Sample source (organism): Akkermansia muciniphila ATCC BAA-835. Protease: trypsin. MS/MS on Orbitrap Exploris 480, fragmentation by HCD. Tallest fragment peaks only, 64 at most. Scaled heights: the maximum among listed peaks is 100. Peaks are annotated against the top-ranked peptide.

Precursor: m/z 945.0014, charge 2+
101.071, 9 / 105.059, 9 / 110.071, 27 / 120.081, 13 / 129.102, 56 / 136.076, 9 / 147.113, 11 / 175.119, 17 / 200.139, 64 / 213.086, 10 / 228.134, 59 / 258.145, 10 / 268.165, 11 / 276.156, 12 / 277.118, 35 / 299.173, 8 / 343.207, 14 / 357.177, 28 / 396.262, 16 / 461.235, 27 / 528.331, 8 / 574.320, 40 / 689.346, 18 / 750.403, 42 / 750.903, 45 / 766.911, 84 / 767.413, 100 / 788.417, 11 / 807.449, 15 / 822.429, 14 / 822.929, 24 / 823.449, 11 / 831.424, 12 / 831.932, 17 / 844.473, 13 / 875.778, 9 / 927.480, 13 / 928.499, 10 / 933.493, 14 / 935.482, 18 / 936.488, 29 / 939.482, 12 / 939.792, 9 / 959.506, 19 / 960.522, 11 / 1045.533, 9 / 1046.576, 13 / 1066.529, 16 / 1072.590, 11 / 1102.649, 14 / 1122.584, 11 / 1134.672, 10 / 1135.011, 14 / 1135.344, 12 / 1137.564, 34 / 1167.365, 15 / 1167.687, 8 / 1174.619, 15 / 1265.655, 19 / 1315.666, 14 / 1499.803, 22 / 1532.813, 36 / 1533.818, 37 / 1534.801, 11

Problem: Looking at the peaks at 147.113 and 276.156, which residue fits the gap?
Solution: A difference of 129.043 is observed; it matches glutamate (E), residue mass 129.043.

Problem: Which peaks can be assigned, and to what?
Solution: y1 (147.113); y2 (276.156); y4 (461.235); y5 (574.320); y6 (689.346); y7 (788.417); y8 (935.482); y9 (1066.529); y10 (1137.564); y11 (1265.655); y14 (1532.813); y14 2+ (766.911); y15 2+ (831.424); b2 (228.134); b3 (357.177); b12 (1315.666); y1-H2O (129.102); y2-H2O (258.145); y15-H2O 2+ (822.429); a2 (200.139); precursor-NH3 2+ (936.488); internal PGL (268.165); internal IGQ (299.173); internal PGLK (396.262); imm(Q) (101.071); imm(F) (120.081); y14 2+ isotope (767.413); y15-H2O 2+ isotope (822.929); y15 2+ isotope (831.932); y14 isotope (1533.818)

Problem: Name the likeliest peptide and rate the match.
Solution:
1) NIEPGLKAMFVDIGQEK | almost certain